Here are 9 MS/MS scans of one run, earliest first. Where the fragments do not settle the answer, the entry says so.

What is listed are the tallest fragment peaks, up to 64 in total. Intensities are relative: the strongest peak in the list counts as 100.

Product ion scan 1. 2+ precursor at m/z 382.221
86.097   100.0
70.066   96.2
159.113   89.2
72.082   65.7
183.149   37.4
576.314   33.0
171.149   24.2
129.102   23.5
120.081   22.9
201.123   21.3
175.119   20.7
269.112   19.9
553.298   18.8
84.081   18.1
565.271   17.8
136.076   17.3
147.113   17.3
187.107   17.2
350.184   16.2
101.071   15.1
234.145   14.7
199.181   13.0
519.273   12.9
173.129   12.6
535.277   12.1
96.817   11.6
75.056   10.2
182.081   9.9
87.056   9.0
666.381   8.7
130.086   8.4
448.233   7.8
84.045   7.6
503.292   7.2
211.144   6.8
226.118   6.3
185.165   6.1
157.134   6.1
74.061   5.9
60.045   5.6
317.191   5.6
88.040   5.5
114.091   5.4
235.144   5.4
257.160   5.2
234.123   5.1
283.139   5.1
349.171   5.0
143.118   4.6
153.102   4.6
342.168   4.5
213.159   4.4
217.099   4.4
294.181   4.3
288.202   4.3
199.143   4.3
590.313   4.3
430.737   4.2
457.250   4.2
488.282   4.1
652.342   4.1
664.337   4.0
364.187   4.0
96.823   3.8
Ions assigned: 147.11 [y1]; 234.15 [y2]; 553.30 [y5]; 666.38 [y6]; 211.14 [b2]; 129.10 [y1-H2O]; 130.09 [y1-NH3]; 183.15 [a2]; 159.11 [internal VS-CO]; 187.11 [internal VS]; 60.05 [imm. S]; 70.07 [imm. P]; 72.08 [imm. V]; 84.08 [imm. K-NH3]; 86.10 [imm. L/I]; 136.08 [imm. Y]
Call: PLGYVSK
Conf.: 30%

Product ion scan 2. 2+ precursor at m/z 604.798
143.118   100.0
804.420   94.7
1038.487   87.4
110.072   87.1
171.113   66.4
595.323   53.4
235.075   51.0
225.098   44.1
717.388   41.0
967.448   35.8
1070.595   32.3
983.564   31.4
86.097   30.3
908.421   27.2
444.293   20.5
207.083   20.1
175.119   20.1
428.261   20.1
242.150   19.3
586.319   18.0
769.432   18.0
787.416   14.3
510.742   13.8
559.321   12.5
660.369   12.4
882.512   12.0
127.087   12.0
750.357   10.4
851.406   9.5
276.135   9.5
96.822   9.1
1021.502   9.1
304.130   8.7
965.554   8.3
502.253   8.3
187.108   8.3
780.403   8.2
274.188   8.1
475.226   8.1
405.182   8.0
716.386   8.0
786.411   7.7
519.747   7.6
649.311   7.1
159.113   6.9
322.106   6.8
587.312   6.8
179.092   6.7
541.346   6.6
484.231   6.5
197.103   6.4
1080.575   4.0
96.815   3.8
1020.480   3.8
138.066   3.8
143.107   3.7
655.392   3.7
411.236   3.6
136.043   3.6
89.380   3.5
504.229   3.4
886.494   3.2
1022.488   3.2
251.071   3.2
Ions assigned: 175.12 [y1]; 274.19 [y2]; 444.29 [y4]; 559.32 [y5]; 660.37 [y6]; 717.39 [y7]; 804.42 [y8]; 967.45 [y9]; 484.23 [y9²⁺]; 1038.49 [y10]; 519.75 [y10²⁺]; 171.11 [b2]; 242.15 [b3]; 405.18 [b4]; 786.41 [y8-H2O]; 475.23 [y9-H2O²⁺]; 1020.48 [y10-H2O]; 510.74 [y10-H2O²⁺]; 143.12 [a2]; 235.08 [internal AM[+31.9898]]; 251.07 [internal M[+31.9898]S]; 322.11 [internal AM[+31.9898]S]; 86.10 [imm. L/I]
Call: AVAM[+31.9898]SGTDGLVR
Conf.: 90%
PTMs: dioxidation on M4

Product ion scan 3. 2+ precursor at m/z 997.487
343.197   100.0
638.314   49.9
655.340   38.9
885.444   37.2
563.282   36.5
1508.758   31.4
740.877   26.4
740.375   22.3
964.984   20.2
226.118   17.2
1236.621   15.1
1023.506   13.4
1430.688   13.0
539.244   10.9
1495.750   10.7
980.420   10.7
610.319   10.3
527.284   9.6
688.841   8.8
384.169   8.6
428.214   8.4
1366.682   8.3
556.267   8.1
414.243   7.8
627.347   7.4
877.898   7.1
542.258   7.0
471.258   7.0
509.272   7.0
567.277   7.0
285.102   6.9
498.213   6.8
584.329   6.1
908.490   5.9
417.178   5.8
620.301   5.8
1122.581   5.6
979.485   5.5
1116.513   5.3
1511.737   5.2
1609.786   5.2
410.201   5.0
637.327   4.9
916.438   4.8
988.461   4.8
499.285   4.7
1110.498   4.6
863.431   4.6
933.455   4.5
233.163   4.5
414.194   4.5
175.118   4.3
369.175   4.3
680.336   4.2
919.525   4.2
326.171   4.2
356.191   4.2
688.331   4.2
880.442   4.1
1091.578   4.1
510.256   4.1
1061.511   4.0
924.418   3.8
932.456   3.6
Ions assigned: 563.28 [y5]; 1495.75 [y13]; 1609.79 [y14]; 285.10 [b2]; 384.17 [b3]; 498.21 [b4]; 1430.69 [b12]; 1366.68 [b12-CH4SO]; 964.98 [parent-CH4SO²⁺]; 988.46 [parent-NH3²⁺]
Call: M[+15.9949]HVNPSHLEQLQPGFDK isolated at M+1
Conf.: 45%

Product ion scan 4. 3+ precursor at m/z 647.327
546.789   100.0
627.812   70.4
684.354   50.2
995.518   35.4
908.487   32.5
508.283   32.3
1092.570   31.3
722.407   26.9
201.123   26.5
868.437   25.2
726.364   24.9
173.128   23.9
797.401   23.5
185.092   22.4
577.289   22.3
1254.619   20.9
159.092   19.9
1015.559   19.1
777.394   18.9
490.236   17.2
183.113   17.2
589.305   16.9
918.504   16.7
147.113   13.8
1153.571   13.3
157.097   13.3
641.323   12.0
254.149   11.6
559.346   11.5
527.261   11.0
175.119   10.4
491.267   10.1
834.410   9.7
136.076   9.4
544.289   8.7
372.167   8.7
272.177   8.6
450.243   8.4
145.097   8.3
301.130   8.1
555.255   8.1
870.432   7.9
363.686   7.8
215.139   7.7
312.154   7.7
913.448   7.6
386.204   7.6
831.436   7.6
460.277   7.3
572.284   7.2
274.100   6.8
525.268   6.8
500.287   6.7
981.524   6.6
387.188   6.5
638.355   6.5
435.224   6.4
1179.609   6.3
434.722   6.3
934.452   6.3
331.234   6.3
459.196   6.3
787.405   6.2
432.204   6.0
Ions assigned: 175.12 [y1]; 490.24 [y4]; 589.31 [y5]; 726.36 [y6]; 363.69 [y6²⁺]; 797.40 [y7]; 868.44 [y8]; 434.72 [y8²⁺]; 981.52 [y9]; 491.27 [y9²⁺]; 1153.57 [y11]; 577.29 [y11²⁺]; 1254.62 [y12]; 627.81 [y12²⁺]; 684.35 [y13²⁺]; 777.39 [y14²⁺]; 834.41 [y15²⁺]; 913.45 [y17²⁺]; 201.12 [b2]; 386.20 [b4]; 572.28 [b5]; 183.11 [b2-H2O]; 254.15 [b3-H2O]; 555.26 [b5-NH3]; 173.13 [a2]; 544.29 [a5]; 641.32 [parent-NH3³⁺]; 215.14 [internal IT]; 301.13 [internal NW]; 372.17 [internal ANW]; 387.19 [internal ITGD]; 459.20 [internal SANW]; 159.09 [imm. W]; 435.22 [y8²⁺ 13C]
Call: LSANWITGDIAAHVNSNR isolated at M+1
Conf.: 80%
Alternatives: LSAN[+0.9840]WITGDIAAHVNSNR (prob. 10%)
Either deamidation, or the instrument picked a heavier isotope.

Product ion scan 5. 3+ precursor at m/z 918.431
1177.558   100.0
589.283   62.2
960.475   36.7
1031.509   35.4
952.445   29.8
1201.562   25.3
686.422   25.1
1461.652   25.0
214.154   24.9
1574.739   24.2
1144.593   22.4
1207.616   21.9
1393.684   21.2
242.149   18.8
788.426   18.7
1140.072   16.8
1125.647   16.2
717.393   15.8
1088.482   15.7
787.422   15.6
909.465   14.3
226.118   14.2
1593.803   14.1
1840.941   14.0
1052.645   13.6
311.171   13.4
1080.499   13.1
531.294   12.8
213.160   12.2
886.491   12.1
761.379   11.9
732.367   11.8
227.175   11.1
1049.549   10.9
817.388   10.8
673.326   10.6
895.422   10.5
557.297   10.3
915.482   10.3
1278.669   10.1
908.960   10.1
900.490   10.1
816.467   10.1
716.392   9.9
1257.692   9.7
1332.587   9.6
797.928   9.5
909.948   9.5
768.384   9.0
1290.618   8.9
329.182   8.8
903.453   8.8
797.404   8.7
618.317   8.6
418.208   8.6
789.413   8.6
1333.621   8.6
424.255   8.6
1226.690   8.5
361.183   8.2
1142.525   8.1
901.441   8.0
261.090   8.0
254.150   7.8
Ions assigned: 361.18 [y3]; 618.32 [y6]; 732.37 [y7]; 895.42 [y8]; 952.45 [y9]; 1080.50 [y10]; 1177.56 [y11]; 589.28 [y11²⁺]; 1290.62 [y12]; 1088.48 [b10]; 1201.56 [b11]; 1332.59 [b12]; 1461.65 [b13]; 1574.74 [b14]
Call: ATTIAC[+57.0215]AHDFIMELPQGYNASVGER isolated at M+2
Conf.: 90%
PTMs: carbamidomethylation on C6

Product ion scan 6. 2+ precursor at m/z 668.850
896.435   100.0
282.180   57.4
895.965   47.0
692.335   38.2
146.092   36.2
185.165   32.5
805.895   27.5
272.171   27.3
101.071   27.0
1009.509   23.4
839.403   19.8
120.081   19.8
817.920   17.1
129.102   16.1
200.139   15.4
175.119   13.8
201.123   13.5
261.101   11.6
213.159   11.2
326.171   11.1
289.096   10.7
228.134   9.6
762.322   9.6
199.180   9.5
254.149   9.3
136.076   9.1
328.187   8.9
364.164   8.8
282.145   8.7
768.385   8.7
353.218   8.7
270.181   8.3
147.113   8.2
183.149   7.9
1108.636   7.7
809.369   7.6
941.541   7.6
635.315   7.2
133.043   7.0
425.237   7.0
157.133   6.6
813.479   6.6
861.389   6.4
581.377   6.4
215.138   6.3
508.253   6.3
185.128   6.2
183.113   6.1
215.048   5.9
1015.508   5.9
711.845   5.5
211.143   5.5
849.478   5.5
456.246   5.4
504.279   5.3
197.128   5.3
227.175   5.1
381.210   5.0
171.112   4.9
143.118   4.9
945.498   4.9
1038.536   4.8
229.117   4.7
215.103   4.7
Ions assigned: 175.12 [y1]; 272.17 [y2]; 635.32 [y5]; 692.34 [y6]; 839.40 [y7]; 1009.51 [y9]; 215.10 [b2]; 328.19 [b3]; 120.08 [imm. F]
Call: VS[+27.9949]ILGFGSFEPR
Conf.: 60%
Alternatives: [+27.9949]-VSILGFGSFEPR (prob. 30%)
The doubt is over which residue is modified.

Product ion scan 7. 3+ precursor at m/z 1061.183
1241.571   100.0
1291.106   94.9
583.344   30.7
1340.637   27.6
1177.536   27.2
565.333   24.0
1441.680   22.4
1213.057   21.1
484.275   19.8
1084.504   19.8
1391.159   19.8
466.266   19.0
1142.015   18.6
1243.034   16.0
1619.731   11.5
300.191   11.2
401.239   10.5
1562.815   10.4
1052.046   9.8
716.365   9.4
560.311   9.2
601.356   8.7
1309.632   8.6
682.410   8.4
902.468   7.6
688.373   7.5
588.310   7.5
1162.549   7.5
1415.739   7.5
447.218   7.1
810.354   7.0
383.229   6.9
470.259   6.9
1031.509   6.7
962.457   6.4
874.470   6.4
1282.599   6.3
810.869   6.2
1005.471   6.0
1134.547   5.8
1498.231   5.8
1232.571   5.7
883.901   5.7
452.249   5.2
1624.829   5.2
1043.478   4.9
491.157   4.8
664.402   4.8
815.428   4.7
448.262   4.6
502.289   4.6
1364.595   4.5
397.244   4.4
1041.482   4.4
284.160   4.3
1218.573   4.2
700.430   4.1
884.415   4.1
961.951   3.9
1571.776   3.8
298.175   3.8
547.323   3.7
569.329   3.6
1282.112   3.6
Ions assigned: 588.31 [y5]; 716.37 [y6]; 815.43 [y7]; 902.47 [y8]; 1031.51 [y9]; 1162.55 [y10]; 1364.60 [y12]; 1619.73 [y15]; 883.90 [y16²⁺]; 961.95 [y17²⁺]; 1005.47 [y18²⁺]; 1084.50 [y20²⁺]; 1142.02 [y21²⁺]; 1177.54 [y22²⁺]; 1213.06 [y23²⁺]; 1241.57 [y24²⁺]; 1291.11 [y25²⁺]; 1340.64 [y26²⁺]; 1391.16 [y27²⁺]; 1441.68 [y28²⁺]; 1498.23 [y29²⁺]; 300.19 [b3]; 401.24 [b4]; 502.29 [b5]; 601.36 [b6]; 700.43 [b7]; 1415.74 [b15]; 1562.82 [b16]; 1232.57 [y24-H2O²⁺]; 1282.60 [y25-NH3²⁺]; 383.23 [b4-H2O]; 484.28 [b5-H2O]; 583.34 [b6-H2O]; 682.41 [b7-H2O]; 962.46 [y17²⁺ 13C]
Call: SVITTVVGAADSASRFPSASDMESVQGS[+27.9949]IQR
Conf.: 75%
Alternatives: SVITTVVGAADSASRFPSASDMES[+27.9949]VQGSIQR (prob. 10%)
The doubt is over which residue is modified.

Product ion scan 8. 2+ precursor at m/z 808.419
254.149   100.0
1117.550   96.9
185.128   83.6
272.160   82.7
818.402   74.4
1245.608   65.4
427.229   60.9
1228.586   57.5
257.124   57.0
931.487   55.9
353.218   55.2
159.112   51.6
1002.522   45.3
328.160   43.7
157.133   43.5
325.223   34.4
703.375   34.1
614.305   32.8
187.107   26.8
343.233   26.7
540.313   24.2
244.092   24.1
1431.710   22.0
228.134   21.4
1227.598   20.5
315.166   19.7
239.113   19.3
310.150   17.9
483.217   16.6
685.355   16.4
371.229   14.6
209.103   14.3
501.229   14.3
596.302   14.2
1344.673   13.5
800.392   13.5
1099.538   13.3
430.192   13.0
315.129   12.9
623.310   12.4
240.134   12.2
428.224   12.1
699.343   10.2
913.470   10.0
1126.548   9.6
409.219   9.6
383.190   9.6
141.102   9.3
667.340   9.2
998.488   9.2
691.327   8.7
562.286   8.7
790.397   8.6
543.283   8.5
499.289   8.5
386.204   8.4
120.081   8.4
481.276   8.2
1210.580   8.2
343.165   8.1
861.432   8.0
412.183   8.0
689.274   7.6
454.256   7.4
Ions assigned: 703.38 [y4]; 931.49 [y6]; 1002.52 [y7]; 543.28 [b5]; 685.36 [b7]; 913.47 [b9]; 1099.54 [b10]; 499.29 [y3-H2O]; 667.34 [b7-H2O]
Call: DLRGTAAVEE[+57.0215]WRR
Conf.: 35%

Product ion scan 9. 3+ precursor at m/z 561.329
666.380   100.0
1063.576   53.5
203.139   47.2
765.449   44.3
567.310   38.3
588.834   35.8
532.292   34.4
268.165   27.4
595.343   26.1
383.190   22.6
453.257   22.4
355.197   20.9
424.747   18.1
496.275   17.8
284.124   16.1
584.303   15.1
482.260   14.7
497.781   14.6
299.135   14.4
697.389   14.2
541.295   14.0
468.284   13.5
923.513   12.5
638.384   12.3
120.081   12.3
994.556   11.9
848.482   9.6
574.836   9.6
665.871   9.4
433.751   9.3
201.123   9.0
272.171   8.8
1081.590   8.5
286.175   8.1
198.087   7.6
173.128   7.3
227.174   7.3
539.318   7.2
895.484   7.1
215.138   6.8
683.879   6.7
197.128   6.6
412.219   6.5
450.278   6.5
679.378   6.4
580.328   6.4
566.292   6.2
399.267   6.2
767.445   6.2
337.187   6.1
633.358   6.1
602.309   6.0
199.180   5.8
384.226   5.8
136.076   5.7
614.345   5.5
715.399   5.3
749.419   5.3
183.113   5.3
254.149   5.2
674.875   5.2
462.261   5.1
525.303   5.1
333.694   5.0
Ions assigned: 203.14 [y2]; 197.13 [b2]; 268.17 [b3]; 383.19 [b4]; 482.26 [b5]; 595.34 [b6]; 666.38 [b7]; 765.45 [b8]; 923.51 [b10]; 994.56 [b11]; 1081.59 [b12]; 848.48 [b9-H2O]; 1063.58 [b12-H2O]; 355.20 [a4]; 638.38 [a7]; 173.13 [internal VT-CO]; 183.11 [internal VT-H2O]; 199.18 [internal LL-CO]; 201.12 [internal VT]; 215.14 [internal TL]; 227.17 [internal LL]; 284.12 [internal PAD]; 286.18 [internal IAT]; 496.28 [internal PADVL]; 567.31 [internal PADVLA]
Call: VPADVLAVTGASIATLLA
Conf.: 98%
PTMs: none

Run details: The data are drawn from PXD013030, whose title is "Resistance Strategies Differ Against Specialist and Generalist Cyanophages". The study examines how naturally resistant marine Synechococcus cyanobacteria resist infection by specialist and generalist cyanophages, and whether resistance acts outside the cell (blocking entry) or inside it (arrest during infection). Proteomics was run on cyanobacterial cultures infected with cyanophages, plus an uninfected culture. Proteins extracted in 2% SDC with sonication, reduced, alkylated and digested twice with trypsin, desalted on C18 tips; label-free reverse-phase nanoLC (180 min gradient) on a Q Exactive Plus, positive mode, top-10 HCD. Sample conditions: organism: Synechococcus; treatment: uninfected. Proteolytic enzyme: trypsin. The spectra were recorded with HCD fragmentation.